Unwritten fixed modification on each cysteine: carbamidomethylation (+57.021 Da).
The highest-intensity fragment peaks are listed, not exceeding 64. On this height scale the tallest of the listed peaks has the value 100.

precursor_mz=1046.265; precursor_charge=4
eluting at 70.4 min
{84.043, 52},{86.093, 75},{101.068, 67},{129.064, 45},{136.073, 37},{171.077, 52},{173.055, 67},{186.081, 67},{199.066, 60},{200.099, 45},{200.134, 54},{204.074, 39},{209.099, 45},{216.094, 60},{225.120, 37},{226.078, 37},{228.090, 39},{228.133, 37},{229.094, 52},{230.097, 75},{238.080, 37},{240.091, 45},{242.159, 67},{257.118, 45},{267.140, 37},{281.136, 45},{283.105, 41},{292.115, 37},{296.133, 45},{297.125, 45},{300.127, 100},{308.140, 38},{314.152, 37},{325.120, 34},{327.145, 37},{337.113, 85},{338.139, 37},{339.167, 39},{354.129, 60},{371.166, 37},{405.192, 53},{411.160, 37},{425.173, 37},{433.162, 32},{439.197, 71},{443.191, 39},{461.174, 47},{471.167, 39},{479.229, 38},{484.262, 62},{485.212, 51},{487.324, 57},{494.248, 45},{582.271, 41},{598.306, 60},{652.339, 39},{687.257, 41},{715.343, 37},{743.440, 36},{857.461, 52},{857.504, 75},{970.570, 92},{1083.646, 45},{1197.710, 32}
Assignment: NGTTIASGATGSDGQTYSTQAIQYLQNQQNILNNAANLLK
Est. probability: 0.60
Peak annotations:
487.324	y4
743.440	y7
857.504	y8
970.570	y9
1083.646	y10
1197.710	y11
84.043	imm(Q-NH3)
136.073	imm(Y)

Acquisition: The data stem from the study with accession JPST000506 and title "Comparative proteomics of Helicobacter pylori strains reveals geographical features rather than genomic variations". Conditions of this sample: organism: Helicobacter pylori. Enzyme used for proteolysis: trypsin.